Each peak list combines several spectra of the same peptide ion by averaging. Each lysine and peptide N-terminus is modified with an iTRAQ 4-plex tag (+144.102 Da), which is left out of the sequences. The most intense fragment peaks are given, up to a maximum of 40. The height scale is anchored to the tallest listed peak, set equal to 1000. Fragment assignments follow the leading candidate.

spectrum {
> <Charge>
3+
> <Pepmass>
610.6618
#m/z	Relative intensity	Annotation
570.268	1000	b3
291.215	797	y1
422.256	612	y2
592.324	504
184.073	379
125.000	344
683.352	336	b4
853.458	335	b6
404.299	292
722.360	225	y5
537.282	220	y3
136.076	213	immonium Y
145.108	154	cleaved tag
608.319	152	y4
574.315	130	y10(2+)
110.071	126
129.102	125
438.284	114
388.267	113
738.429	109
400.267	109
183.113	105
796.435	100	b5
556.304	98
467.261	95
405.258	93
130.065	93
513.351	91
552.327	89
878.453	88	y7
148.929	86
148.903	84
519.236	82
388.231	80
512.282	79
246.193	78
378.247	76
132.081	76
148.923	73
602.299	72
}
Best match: FYDILGVGVNADMK [very strong]
Modified residues: only the fixed ones
Formula: C78[13C]6H132N18[15N]2O23S
Calculated monoisotopic mass: 1828.9637 Da
Matched intensity: 54%
Residues whose order the peaks leave open: F1-D3, G8-V9

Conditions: The sample originates from Plasmodium falciparum. Fragmentation type: HCD.